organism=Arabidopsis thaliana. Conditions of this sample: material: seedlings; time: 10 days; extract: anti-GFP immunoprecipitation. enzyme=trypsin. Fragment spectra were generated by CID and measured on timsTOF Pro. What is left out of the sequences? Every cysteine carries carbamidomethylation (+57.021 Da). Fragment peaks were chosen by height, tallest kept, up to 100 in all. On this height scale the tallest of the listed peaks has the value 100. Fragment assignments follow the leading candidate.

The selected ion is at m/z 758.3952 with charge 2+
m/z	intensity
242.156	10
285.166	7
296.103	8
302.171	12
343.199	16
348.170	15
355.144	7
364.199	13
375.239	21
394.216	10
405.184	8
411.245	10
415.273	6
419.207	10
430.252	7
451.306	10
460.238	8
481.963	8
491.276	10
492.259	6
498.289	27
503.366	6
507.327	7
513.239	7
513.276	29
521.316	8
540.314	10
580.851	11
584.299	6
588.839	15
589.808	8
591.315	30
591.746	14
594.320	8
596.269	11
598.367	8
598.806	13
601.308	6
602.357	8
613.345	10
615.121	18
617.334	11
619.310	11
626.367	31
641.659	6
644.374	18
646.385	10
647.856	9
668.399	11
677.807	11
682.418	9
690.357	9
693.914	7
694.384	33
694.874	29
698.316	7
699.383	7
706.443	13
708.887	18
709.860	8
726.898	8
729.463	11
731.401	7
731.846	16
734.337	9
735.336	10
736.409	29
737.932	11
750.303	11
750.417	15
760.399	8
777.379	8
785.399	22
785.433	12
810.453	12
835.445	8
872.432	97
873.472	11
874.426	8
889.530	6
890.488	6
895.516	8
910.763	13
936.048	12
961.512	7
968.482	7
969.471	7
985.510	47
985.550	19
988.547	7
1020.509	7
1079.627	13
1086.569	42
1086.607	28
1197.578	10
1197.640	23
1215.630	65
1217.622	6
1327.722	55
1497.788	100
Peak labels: 375.239 y3 | 591.315 y5 | 785.399 y7 | 872.432 y8 | 985.510 y9 | 1086.569 y10 | 1327.722 y12 | 302.171 b3 | 644.374 b6 | 731.401 b7 | 968.482 y9-17 | 598.806 y11-18(2+) | 513.276 b5-18 | 343.199 internal LQT
Putative IDs:
1) TSLQTLSGHTDTVR 99%
Mods: none
Error: +4.6 ppm
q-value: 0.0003
Precursor neutral mass: 1514.776 Da